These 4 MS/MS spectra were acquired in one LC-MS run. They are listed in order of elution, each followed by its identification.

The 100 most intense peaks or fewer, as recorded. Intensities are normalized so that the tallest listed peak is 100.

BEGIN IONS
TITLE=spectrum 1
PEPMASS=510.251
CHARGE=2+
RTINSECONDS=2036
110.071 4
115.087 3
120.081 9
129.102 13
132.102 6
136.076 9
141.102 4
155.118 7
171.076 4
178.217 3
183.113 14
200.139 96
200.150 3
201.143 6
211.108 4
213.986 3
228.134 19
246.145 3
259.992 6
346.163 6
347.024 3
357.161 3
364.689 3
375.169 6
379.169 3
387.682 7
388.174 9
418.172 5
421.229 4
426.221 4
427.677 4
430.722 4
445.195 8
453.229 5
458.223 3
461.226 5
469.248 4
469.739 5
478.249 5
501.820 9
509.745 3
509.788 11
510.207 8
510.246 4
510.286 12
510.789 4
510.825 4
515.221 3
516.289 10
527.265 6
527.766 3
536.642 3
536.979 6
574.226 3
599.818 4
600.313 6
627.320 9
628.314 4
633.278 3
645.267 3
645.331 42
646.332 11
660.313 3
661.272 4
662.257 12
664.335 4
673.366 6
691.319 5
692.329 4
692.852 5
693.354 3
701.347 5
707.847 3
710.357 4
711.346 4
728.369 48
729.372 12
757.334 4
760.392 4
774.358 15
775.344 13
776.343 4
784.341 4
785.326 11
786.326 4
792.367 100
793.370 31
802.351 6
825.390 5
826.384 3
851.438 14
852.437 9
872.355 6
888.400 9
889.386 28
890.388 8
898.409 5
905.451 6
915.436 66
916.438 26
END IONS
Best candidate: NLM[+15.9949]ERNNL
Probability: 99%
Explained intensity: 50%
Protein match: Hydroxymethylglutaryl-CoA synthase, cytoplasmic (HMGCS1, Q01581)
Residues: 75-82
Order taken from the database: none
Fragment matches: 132.102 (y1), 200.139 (a2), 201.143 (a2 M+1), 211.108 (b2-NH3), 228.134 (b2), 246.145 (y2), 357.161 (b3-H2O), 375.169 (b3), 379.169 (b6-NH3^2), 387.682 (b6^2), 388.174 (y6-NH3^2), 421.229 (y7-CH4SO^2), 453.229 (y7^2), 478.249 (prec-CH4SO^2), 516.289 (y4), 627.320 (y5-H2O), 645.331 (y5), 646.332 (y5 M+1), 660.313 (b5), 710.357 (b6-CH4SO), 728.369 (y6-CH4SO), 729.372 (y6-CH4SO M+1), 757.334 (b6-NH3), 774.358 (b6), 775.344 (y6-NH3), 776.343 (y6-NH3 M+1), 792.367 (y6), 793.370 (y6 M+1), 888.400 (b7), 905.451 (y7)

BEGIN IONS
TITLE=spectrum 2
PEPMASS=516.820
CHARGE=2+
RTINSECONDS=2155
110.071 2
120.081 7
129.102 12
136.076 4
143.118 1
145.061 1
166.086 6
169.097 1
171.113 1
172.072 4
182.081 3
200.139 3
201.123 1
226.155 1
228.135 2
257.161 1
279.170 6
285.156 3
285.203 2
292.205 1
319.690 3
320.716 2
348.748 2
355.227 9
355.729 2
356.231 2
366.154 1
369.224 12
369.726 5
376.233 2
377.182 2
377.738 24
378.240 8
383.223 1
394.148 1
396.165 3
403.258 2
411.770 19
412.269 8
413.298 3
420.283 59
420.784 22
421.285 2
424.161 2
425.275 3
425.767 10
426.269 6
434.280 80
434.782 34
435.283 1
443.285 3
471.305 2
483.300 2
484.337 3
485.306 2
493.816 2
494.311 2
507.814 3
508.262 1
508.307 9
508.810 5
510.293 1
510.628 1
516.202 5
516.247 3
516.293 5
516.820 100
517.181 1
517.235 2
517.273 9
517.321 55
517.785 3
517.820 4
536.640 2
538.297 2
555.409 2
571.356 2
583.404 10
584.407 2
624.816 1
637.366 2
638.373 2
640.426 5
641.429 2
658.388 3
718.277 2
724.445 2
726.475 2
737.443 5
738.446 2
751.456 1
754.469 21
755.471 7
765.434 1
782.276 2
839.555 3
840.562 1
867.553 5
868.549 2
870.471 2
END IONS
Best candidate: RKKAVGNIF
Probability: 99%
Explained intensity: 58%
Protein match: Transcriptional and immune response regulator (TCIM, Q9NR00)
Residues: 32-40
Order taken from the database: R1-K2
Fragment matches: 120.081 (imm F), 143.118 (internal AV-CO), 166.086 (y1), 171.113 (internal AV), 172.072 (internal GN), 200.139 (internal KA), 228.135 (internal NI), 279.170 (y2), 285.156 (internal GNI), 285.203 (b2), 292.205 (b5^2), 320.716 (b6^2), 356.231 (internal KAVG), 369.224 (b7-NH3^2), 369.726 (b7-NH3^2 M+1), 377.738 (b7^2), 378.240 (b7^2 M+1), 413.298 (b3), 425.275 (b8-H2O^2), 425.767 (b8-NH3^2), 426.269 (b8-NH3^2 M+1), 434.280 (b8^2), 434.782 (b8^2 M+1), 435.283 (b8^2 M+2), 484.337 (b4), 507.814 (prec-H2O^2), 508.307 (prec-NH3^2), 508.810 (prec-NH3^2 M+1), 516.820 (prec^2), 555.409 (a5), 583.404 (b5), 584.407 (b5 M+1), 640.426 (b6), 641.429 (b6 M+1), 726.475 (a7), 737.443 (b7-NH3), 738.446 (b7-NH3 M+1), 754.469 (b7), 755.471 (b7 M+1), 839.555 (a8), 840.562 (a8 M+1), 867.553 (b8), 868.549 (b8 M+1)

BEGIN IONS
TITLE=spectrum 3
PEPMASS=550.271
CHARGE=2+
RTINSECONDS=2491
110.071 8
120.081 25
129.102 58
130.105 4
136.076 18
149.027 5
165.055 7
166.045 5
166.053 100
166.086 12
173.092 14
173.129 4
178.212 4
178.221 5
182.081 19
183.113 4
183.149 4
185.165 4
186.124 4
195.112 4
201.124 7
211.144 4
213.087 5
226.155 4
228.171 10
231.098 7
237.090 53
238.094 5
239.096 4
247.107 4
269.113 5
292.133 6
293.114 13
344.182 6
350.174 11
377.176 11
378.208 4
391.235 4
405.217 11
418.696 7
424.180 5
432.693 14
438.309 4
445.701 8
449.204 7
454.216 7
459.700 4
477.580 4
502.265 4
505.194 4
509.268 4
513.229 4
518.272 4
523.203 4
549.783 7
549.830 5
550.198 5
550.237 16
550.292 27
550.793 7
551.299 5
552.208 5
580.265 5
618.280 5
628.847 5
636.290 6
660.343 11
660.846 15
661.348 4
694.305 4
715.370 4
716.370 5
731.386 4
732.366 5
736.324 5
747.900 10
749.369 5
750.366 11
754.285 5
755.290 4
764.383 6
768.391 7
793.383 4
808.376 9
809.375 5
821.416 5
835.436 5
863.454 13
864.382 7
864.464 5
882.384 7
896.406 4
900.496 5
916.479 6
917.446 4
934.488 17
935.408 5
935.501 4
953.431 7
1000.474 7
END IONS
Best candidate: VKYETELAM[+15.9949]
Probability: 99%
Explained intensity: 36%
Protein match: Keratin, type I cytoskeletal 18 (KRT18, P05783)
Residues: 166-174
Order taken from the database: T5-E6
Fragment matches: 136.076 (imm Y), 166.053 (y1), 173.092 (y2-CH4SO), 211.144 (b2-NH3), 228.171 (b2), 237.090 (y2), 238.094 (y2 M+1), 344.182 (internal TEL), 350.174 (y3), 391.235 (b3), 502.265 (b4-H2O), 518.272 (prec-CH4SO^2), 523.203 (internal YETE), 580.265 (y5), 750.366 (b6), 808.376 (y7-CH4SO), 809.375 (y7-CH4SO M+1), 863.454 (b7), 864.464 (b7 M+1), 916.479 (b8-H2O), 934.488 (b8), 1000.474 (y8)

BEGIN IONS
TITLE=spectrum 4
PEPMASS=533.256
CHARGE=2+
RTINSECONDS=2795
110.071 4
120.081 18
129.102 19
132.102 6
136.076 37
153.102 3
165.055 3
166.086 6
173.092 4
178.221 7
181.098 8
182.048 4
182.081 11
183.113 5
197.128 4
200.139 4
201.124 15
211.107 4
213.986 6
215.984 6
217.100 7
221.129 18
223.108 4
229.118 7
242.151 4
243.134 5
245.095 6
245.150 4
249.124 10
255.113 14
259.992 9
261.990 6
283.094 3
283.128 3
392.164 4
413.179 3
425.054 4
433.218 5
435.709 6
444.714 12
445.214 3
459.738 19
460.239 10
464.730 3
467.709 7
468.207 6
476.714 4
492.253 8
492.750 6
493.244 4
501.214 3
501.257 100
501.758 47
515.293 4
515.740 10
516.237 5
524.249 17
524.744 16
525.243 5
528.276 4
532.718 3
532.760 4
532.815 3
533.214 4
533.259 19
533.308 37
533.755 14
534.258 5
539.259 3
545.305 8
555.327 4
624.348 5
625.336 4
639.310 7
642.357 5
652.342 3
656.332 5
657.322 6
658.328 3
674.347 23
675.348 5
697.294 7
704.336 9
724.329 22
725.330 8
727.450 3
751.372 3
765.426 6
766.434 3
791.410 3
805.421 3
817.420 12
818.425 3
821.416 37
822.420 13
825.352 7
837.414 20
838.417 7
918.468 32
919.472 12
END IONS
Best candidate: M[+15.9949]PFEREQL
Probability: 99%
Explained intensity: 47%
Protein match: UDP-glucose:glycoprotein glucosyltransferase 1 (UGGT1, Q9NYU2)
Residues: 639-646
Order taken from the database: R5-Q7
Fragment matches: 120.081 (imm F), 132.102 (y1), 181.098 (b2-CH4SO), 217.100 (a2), 242.151 (y2-H2O), 243.134 (y2-NH3), 245.095 (b2), 392.164 (b3), 433.218 (internal FER), 459.738 (y7^2), 460.239 (y7^2 M+1), 467.709 (b7^2), 468.207 (b7^2 M+1), 501.257 (prec-CH4SO^2), 501.758 (prec-CH4SO^2 M+1), 524.249 (prec-H2O^2), 524.744 (prec-NH3^2), 525.243 (prec-NH3^2 M+1), 528.276 (y4-NH3), 533.259 (prec^2), 545.305 (y4), 656.332 (y5-H2O), 657.322 (y5-NH3), 658.328 (y5-NH3 M+1), 674.347 (y5), 675.348 (y5 M+1), 821.416 (y6), 822.420 (y6 M+1), 918.468 (y7), 919.472 (y7 M+1)

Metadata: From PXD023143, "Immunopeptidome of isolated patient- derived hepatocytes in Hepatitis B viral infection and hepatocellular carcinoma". Sample organism: Homo sapiens. Experimental condition: extract: HLA-I bound peptides (immunoprecipitation). Which protease was used? None; the peptides were measured undigested. Run on Orbitrap Fusion Lumos, fragmented with HCD.